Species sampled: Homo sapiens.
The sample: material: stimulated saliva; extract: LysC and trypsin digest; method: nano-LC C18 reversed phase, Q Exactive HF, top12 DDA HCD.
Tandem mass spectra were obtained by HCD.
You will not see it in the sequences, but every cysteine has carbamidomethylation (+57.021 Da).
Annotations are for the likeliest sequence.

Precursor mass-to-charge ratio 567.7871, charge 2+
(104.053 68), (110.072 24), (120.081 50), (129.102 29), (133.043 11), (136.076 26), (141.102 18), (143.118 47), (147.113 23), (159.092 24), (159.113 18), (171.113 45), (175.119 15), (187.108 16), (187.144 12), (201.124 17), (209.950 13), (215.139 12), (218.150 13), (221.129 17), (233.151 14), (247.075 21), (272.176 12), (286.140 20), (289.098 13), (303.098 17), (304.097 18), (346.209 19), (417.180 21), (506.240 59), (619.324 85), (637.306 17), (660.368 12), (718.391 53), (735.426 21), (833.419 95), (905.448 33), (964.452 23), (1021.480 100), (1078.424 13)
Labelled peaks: {"147.113": "y1", "218.150": "y2", "346.209": "y3", "506.240": "y4", "619.324": "y5", "718.391": "y6", "833.419": "y7", "964.452": "y8", "1021.480": "y9", "171.113": "b2", "417.180": "b4", "129.102": "y1-18", "201.124": "y2-17", "143.118": "a2", "247.075": "internal MD", "289.098": "internal CQ", "304.097": "internal GMD", "104.053": "immonium M", "133.043": "immonium C(cam)"}
Call: LGMDVLCQAK
Estimated probability: 99%
Could also be: n/a
Chemical formula: C47H83N13O15S2 | Precursor mass error: +2.1 ppm | Observed mass: 1133.560 Da | Order not fixed by the main ion series: none